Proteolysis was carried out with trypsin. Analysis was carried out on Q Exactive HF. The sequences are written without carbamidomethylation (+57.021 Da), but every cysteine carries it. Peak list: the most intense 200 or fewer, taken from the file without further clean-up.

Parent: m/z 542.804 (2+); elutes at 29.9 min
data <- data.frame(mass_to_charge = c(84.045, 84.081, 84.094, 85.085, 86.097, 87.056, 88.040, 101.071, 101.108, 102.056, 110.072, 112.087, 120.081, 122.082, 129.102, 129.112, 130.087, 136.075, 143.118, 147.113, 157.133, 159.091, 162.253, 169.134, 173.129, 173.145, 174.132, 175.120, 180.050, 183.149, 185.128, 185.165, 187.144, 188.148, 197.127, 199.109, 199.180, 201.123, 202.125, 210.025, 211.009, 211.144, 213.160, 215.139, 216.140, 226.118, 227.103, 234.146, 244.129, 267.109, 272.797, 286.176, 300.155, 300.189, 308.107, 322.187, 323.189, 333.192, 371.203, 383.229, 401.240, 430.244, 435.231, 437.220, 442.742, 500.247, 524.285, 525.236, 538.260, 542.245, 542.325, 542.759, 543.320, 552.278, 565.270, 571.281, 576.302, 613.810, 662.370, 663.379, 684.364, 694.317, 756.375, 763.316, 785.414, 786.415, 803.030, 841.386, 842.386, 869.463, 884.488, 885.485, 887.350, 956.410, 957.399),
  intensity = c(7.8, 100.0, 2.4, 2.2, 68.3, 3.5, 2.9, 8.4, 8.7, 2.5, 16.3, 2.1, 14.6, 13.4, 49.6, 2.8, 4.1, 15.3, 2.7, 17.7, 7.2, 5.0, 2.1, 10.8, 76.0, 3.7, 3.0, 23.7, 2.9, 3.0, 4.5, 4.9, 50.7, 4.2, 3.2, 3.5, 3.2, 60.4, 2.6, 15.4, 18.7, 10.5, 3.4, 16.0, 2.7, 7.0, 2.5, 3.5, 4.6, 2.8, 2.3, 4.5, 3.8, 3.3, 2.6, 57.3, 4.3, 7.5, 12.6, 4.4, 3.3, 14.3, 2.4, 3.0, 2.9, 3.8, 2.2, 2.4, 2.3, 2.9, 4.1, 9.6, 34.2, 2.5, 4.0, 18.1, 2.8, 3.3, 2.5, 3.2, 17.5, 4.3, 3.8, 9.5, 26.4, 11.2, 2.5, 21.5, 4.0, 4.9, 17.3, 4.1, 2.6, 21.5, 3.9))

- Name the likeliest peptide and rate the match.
  - SLVTIAEHSK [secure]

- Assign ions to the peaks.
  147.113 [y1], 234.146 [y2], 371.203 [y3], 500.247 [y4], 571.281 [y5], 684.364 [y6], 785.414 [y7], 884.488 [y8], 442.742 [y8^2], 201.123 [b2], 300.189 [b3], 401.240 [b4], 129.102 [y1-18], 130.087 [y1-17], 383.229 [b4-18], 173.129 [a2], 286.176 [int(TIA)], 84.045 [immonium E-18], 84.081 [immonium K-17], 86.097 [immonium L/I], 101.108 [immonium K], 102.056 [immonium E], 110.072 [immonium H], 85.085 [immonium K-17+i], 174.132 [a2+i], 202.125 [b2+i], 786.415 [y7+i], 885.485 [y8+i]